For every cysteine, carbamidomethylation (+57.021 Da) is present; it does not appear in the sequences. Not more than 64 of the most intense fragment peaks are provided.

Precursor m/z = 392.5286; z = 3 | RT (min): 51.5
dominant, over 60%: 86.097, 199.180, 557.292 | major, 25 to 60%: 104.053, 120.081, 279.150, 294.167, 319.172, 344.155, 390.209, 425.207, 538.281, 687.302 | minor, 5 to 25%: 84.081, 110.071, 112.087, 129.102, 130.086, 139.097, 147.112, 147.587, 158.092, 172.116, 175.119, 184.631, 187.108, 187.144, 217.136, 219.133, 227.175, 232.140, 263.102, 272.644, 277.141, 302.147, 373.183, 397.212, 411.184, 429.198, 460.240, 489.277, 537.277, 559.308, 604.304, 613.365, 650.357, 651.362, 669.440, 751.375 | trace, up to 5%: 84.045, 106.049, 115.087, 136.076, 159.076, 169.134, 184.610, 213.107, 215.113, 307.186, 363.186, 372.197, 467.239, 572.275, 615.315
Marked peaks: 104.05: M immonium, 110.07: H immonium, 112.09: R-17 immonium, 120.08: F immonium, 147.59: b2^2, 158.09: y1-17, 159.08: internal AS, 175.12: y1, 213.11: b3^2, 215.11: y2-17, 232.14: y2, 263.10: internal FD, 277.14: b2-17, 294.17: b2, 302.15: y3-17, 319.17: y3, 344.16: b5^2, 372.20: y4-18, 373.18: y4-17, 390.21: y4, 397.21: a3, 425.21: b3, 489.28: y5, 572.28: b4, 604.30: y6, 687.30: b5, 751.38: y7
Ranked matches:
1. RHMFDVASGR | 99%
Calculated mass: 1174.5666 Da; Precursor mass error: -2.2 ppm; Matched intensity: 44%; Bonds covered: 8 of 9; Protein match: Spermatogenesis-associated protein 20 (SPATA20, Q8TB22); Measured neutral mass: 1174.564 Da; Order taken from the database: R1-H2

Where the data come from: Source organism: Homo sapiens. Conditions of this sample: material: high-grade serous ovarian tumour tissue; clinical group: high-grade serous ovarian cancer. The proteins had been digested by trypsin. Fragmentation | HCD.